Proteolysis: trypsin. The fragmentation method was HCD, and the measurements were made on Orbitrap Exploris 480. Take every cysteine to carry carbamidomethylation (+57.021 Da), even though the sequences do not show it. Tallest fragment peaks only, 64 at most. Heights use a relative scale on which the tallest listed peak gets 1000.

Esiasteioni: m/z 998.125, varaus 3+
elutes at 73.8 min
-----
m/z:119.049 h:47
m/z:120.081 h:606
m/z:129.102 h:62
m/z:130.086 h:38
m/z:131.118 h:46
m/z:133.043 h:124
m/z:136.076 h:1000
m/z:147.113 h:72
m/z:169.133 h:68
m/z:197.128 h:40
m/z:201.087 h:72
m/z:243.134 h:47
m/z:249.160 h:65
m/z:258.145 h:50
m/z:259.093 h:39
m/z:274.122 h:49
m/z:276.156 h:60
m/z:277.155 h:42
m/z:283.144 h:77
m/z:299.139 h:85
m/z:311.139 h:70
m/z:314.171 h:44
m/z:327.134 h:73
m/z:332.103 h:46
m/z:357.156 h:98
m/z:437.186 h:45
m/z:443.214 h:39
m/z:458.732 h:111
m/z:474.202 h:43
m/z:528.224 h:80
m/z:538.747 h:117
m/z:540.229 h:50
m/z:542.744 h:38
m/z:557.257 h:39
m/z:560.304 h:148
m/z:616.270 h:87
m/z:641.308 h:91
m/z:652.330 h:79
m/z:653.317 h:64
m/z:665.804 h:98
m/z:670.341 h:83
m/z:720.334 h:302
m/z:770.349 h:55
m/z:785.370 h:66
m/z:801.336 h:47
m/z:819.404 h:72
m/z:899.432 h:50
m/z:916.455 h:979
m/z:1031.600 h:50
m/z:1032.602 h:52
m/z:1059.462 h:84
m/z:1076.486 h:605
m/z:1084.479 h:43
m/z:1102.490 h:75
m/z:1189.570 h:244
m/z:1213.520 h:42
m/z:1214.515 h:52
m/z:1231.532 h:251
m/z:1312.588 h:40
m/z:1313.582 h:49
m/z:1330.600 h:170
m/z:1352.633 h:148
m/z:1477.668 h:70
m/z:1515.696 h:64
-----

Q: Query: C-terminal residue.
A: Lysine [K].

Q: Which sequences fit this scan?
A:
* EALENLDSTEEVFYYLCPVCGNIEK - 99%

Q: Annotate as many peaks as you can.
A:
y_1: 147.113
y_2: 276.156
y_5: 560.304
y_6: 720.334
y_7: 819.404
y_8: 916.455
y_8(2+): 458.732
y_9: 1076.486
y_9(2+): 538.747
y_10: 1189.570
y_11: 1352.633
y_12: 1515.696
b_2: 201.087
b_3: 314.171
b_4: 443.214
b_5: 557.257
b_6: 670.341
b_7: 785.370
b_10: 1102.490
b_11: 1231.532
b_12: 1330.600
b_13: 1477.668
y_1-H2O: 129.102
y_1-NH3: 130.086
y_2-H2O: 258.145
y_8-NH3: 899.432
y_9-NH3: 1059.462
b_5-NH3: 540.229
b_6-H2O: 652.330
b_6-NH3: 653.317
b_10-H2O: 1084.479
b_11-H2O: 1213.520
b_11-NH3: 1214.515
b_12-H2O: 1312.588
b_12-NH3: 1313.582
int. PV-CO: 169.133
int. PV: 197.128
int. LE: 243.134
int. YL-CO: 249.160
int. EE: 259.093
int. LC: 274.122
int. YL: 277.155
int. FY-CO: 283.144
int. YY-CO: 299.139
int. FY: 311.139
int. YY: 327.134
int. CGN: 332.103
int. CPV: 357.156
int. YLC: 437.186
int. FYY: 474.202
int. PVCGN: 528.224
int. PVCGNI: 641.308
Imm-F: 120.081
Imm-C(cam): 133.043
Imm-Y: 136.076

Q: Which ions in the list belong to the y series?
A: y1, y2, y5, y6, y7, y8, y9, y10, y11 and y12.

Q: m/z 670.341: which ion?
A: m/z 670.341 corresponds to b_6, i.e. the first 6 residues (EALENL), charge 1+.

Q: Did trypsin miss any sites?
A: No site was missed.